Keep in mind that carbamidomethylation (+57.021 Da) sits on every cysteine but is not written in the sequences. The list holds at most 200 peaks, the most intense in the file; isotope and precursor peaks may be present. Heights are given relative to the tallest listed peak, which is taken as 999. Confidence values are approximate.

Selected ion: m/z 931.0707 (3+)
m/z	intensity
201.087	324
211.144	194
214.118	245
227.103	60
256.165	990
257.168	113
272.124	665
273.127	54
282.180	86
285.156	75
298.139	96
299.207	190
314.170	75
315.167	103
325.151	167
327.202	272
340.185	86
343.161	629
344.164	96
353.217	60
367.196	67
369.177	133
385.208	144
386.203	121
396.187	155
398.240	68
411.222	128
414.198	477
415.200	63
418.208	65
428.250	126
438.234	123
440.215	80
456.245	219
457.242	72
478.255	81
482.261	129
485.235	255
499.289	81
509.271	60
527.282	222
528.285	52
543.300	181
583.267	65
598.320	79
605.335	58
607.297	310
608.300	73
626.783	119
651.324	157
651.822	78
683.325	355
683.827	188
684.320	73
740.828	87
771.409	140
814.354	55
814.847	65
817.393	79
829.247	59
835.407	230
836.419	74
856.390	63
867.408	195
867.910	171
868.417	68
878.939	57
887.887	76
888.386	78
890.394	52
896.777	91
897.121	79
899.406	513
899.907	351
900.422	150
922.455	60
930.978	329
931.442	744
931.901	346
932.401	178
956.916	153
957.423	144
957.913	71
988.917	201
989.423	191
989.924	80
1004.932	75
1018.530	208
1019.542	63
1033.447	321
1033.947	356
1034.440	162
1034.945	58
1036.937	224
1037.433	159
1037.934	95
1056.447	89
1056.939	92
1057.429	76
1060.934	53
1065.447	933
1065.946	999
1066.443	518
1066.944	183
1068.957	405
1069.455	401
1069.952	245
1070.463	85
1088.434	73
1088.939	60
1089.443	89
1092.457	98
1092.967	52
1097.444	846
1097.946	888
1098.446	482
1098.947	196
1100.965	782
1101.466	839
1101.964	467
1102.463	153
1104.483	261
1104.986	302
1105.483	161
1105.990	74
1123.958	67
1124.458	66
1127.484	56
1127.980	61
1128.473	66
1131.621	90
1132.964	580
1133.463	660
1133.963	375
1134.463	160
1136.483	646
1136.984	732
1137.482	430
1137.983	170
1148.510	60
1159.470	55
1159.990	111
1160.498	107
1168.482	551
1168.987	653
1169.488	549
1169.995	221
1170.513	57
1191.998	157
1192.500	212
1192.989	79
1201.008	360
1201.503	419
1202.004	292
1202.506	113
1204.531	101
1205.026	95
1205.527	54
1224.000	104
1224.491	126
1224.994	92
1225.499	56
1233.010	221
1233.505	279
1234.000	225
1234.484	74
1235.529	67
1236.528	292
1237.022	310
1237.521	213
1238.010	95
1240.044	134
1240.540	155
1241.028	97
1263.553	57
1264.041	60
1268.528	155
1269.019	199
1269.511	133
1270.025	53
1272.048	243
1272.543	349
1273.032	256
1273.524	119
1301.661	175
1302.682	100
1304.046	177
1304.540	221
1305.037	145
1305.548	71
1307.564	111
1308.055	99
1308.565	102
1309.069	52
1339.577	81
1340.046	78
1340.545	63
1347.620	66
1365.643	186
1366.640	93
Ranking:
  IAAAEAAGCDSFM(ox)DLSTGGDIDEM(ox)RR (very high, 99%)
Modified residues: oxidation on M13 and oxidation on M24
Formula: C111H179N33O45S3
Intensity explained: 64%
Cleavages seen: 15 of 25
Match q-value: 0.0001
Assignments: 214.118 [int. AAA] | 256.165 [b3] | 257.168 [b3 iso1] | 272.124 [int. AAE] | 273.127 [int. AAE iso1] | 299.207 [a4] | 327.202 [b4] | 343.161 [int. AAAE] | 344.164 [int. AAAE iso1] | 418.208 [y6(2+)] | 428.250 [a5] | 438.234 [b5-H2O] | 456.245 [b5] | 478.255 [y3] | 499.289 [a6] | 509.271 [b6-H2O] | 527.282 [b6] | 528.285 [b6 iso1] | 543.300 [y4-CH4SO] | 583.267 [y10(2+)] | 598.320 [b7] | 607.297 [y4] | 608.300 [y4 iso1] | 626.783 [y11(2+)] | 651.324 [y12-CH4SO(2+)] | 651.822 [y12-CH4SO(2+) iso1] | 683.325 [y12(2+)] | 683.827 [y12(2+) iso1] | 771.409 [y6-CH4SO] | 814.354 [y14(2+)] | 817.393 [y6-H2O] | 835.407 [y6] | 887.887 [y15(2+)] | 888.386 [y15(2+) iso1] | 956.916 [y17-CH4SO(2+)] | 957.423 [y17-CH4SO(2+) iso1] | 988.917 [y17(2+)] | 989.423 [y17(2+) iso1] | 989.924 [y17(2+) iso2] | 1065.447 [y19-CH4SO(2+)] | 1065.946 [y19-CH4SO(2+) iso1] | 1066.443 [y19-CH4SO(2+) iso2] | 1066.944 [y19-CH4SO(2+) iso3] | 1088.434 [y19-H2O(2+)] | 1088.939 [y19-H2O(2+) iso1] | 1089.443 [y19-H2O(2+) iso2] | 1097.444 [y19(2+)] | 1097.946 [y19(2+) iso1] | 1098.446 [y19(2+) iso2] | 1098.947 [y19(2+) iso3] | 1100.965 [y20-CH4SO(2+)] | 1101.466 [y20-CH4SO(2+) iso1] | 1101.964 [y20-CH4SO(2+) iso2] | 1102.463 [y20-CH4SO(2+) iso3] | 1123.958 [y20-H2O(2+)] | 1124.458 [y20-H2O(2+) iso1] | 1132.964 [y20(2+)] | 1133.463 [y20(2+) iso1] | 1133.963 [y20(2+) iso2] | 1134.463 [y20(2+) iso3] | 1136.483 [y21-CH4SO(2+)] | 1136.984 [y21-CH4SO(2+) iso1] | 1137.482 [y21-CH4SO(2+) iso2] | 1137.983 [y21-CH4SO(2+) iso3] | 1148.510 [y10-NH3] | 1159.470 [y21-H2O(2+)] | 1168.482 [y21(2+)] | 1168.987 [y21(2+) iso1] | 1169.488 [y21(2+) iso2] | 1169.995 [y21(2+) iso3] | 1201.008 [y22-CH4SO(2+)] | 1201.503 [y22-CH4SO(2+) iso1] | 1202.004 [y22-CH4SO(2+) iso2] | 1202.506 [y22-CH4SO(2+) iso3] | 1224.000 [y22-H2O(2+)] | 1224.491 [y22-H2O(2+) iso1] | 1224.994 [y22-H2O(2+) iso2] | 1225.499 [y22-H2O(2+) iso3] | 1233.010 [y22(2+)] | 1233.505 [y22(2+) iso1] | 1234.000 [y22(2+) iso2] | 1235.529 [y11-NH3] | 1236.528 [y23-CH4SO(2+)] | 1237.022 [y23-CH4SO(2+) iso1] | 1237.521 [y23-CH4SO(2+) iso2] | 1268.528 [y23(2+)] | 1269.019 [y23(2+) iso1] | 1269.511 [y23(2+) iso2] | 1272.048 [y24-CH4SO(2+)] | 1272.543 [y24-CH4SO(2+) iso1] | 1304.046 [y24(2+)] | 1304.540 [y24(2+) iso1] | 1305.037 [y24(2+) iso2] | 1305.548 [y24(2+) iso3] | 1347.620 [y12-H2O] | 1365.643 [y12] | 1366.640 [y12 iso1]

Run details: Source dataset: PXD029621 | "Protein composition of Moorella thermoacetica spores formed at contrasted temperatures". The sample analysed here came from Moorella thermoacetica ATCC 39073. Sample details: strain: ATCC 39073; material: spores; treatment: sporulation at 55 °C; medium: meat liver agar; extract: total spore protein extract. The proteins underwent trypsin digestion. Setup: Exactive Plus, HCD.